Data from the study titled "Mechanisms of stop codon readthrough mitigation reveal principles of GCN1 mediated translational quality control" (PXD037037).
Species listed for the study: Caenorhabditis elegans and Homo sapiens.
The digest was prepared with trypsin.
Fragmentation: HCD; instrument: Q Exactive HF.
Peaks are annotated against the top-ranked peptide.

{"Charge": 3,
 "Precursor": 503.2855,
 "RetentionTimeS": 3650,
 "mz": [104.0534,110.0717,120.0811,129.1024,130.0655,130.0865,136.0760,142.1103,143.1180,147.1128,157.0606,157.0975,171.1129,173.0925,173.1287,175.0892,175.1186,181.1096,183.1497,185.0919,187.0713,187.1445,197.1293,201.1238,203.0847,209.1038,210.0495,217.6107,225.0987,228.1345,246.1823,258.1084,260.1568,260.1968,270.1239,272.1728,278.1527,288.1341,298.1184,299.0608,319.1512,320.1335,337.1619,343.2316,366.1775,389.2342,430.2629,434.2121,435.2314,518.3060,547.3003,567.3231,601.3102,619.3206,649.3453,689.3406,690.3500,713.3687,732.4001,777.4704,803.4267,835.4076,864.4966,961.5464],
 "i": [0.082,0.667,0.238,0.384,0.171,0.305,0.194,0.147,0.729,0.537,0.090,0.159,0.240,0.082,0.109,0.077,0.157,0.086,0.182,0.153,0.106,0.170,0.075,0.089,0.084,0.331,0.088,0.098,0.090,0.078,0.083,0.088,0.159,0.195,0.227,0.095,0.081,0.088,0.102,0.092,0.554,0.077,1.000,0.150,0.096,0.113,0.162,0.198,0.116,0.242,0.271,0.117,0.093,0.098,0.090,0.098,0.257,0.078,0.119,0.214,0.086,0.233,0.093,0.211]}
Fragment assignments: y1 147.1128, y2 246.1823, y3 343.2316, y4 430.2629, y5 567.3231, y7 777.4704, y7^2 389.2342, y8 864.4966, y9 961.5464, b2 209.1038, b3 337.1619, b4 434.2121, b4^2 217.6107, b5 547.3003, y1-H2O 129.1024, y1-NH3 130.0865, b3-H2O 319.1512, b3-NH3 320.1335, b7-H2O 713.3687, a2 181.1096, PS-CO internal 157.0975, PS internal 185.0919, PV internal 197.1293, HS internal 225.0987, PSPLHS internal 619.3206, H immonium 110.0717
Interpretation: HAQPLPSPLHSPVK
Match confidence: 99%
Calculated mass: 1506.8307 Da
Bond coverage: 11 of 13
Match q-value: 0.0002
From protein: Ras-associating domain-containing protein (lin-33, Q9TYQ5)
Protein's organism: Caenorhabditis elegans
Stretches of unproven order: H1-A2, P8-L9